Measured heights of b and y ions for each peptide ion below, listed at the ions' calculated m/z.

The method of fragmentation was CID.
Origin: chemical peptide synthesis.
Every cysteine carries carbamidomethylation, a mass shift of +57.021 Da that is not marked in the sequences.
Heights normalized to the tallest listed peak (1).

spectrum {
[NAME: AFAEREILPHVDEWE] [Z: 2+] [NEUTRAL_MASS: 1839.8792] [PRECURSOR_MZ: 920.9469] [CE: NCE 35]
Product m/z,norm. int.,label
290.1499,0.003,b3
334.1397,0.032,y2
409.2138,0.002,b7(2+)
419.1925,0.005,b4
456.1983,0.002,y7(2+)
463.1823,0.004,y3
465.7558,0.002,b8(2+)
514.2822,0.014,b9(2+)
569.2824,0.037,y9(2+)
575.2936,0.031,b5
578.2093,0.110,y4
582.8116,0.145,b10(2+)
632.3458,0.110,b11(2+)
633.8037,0.007,y10(2+)
677.2777,0.033,y5
689.8593,0.238,b12(2+)
704.3362,0.057,b6
711.8542,0.014,y11(2+)
754.3806,0.276,b13(2+)
776.3755,0.017,y12(2+)
811.8941,0.023,y13(2+)
814.3366,0.079,y6
817.4203,0.258,b7
847.4203,0.318,b14(2+)
885.4283,0.028,y14(2+)
911.3893,0.268,y7
930.5043,1.000,b8
1024.4734,0.141,y8
1027.5571,0.054,b9
1137.5575,0.018,y9
1164.6160,0.137,b10
1263.6844,0.146,b11
1266.6001,0.012,y10
1378.7114,0.039,b12
1422.7012,0.006,y11
1507.7540,0.014,b13
1551.7438,0.004,y12
1622.7809,0.003,y13
1693.8333,0.001,b14
}

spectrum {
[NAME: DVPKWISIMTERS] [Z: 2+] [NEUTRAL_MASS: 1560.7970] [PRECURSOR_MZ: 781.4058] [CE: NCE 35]
Product m/z,norm. int.,label
262.1510,0.007,y2
312.1554,0.002,b3
368.6866,0.001,y6(2+)
370.2105,0.001,b6(2+)
391.1936,0.009,y3
412.2025,0.034,y7(2+)
440.2504,0.005,b4
470.2686,0.001,b8(2+)
492.2412,0.033,y4
586.3126,0.001,b10(2+)
623.2817,0.079,y5
626.3297,0.090,b5
674.3581,1.000,y11(2+)
723.8923,0.223,y12(2+)
728.8845,0.061,b12(2+)
736.3658,0.048,y6
739.4138,0.023,b6
823.3978,0.190,y7
826.4457,0.004,b7
936.4819,0.189,y8
939.5298,0.010,b8
1070.5703,0.010,b9
1122.5612,0.257,y9
1171.6180,0.003,b10
1250.6561,0.018,y10
1300.6606,0.005,b11
1347.7090,0.031,y11
}

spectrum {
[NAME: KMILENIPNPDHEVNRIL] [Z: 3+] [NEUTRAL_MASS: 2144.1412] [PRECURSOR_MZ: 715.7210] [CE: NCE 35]
Product m/z,norm. int.,label
201.1472,0.001,y3(2+)
245.1860,0.019,y2
258.1686,0.004,y4(2+)
260.1427,0.023,b2
308.1804,0.006,b5(2+)
365.2018,0.007,b6(2+)
372.2242,0.006,y6(2+)
373.2268,0.073,b3
401.2871,0.023,y3
421.7439,0.006,b7(2+)
440.7536,0.356,y7(2+)
470.2702,0.073,b8(2+)
486.3109,0.095,b4
498.2671,0.024,y8(2+)
515.3300,0.107,y4
527.2917,0.002,b9(2+)
546.7935,0.265,y9(2+)
575.8181,0.008,b10(2+)
614.3984,0.230,y5
615.3535,0.182,b5
633.3315,0.021,b11(2+)
652.3413,0.875,y11(2+)
701.8610,0.170,b12(2+)
708.8834,0.073,y12(2+)
729.3964,0.050,b6
743.4410,0.267,y6
765.9048,0.351,y13(2+)
766.3823,0.351,b13(2+)
815.9165,0.071,b14(2+)
830.4261,0.326,y14(2+)
842.4804,0.330,b7
872.9380,0.028,b15(2+)
880.4999,0.236,y7
886.9681,0.663,y15(2+)
939.5332,0.024,b8
943.5101,0.881,y16(2+)
950.9885,0.043,b16(2+)
995.5269,0.038,y8
1007.5306,0.079,b17(2+)
1009.0304,1.000,y17(2+)
1053.5762,0.172,b9
1092.5796,0.182,y9
1150.6289,0.003,b10
1206.6226,0.023,y10
1265.6559,0.092,b11
1303.6753,0.206,y11
1416.7594,0.001,y12
1530.8024,0.002,y13
1531.7573,0.001,b13
1659.8448,0.001,y14
}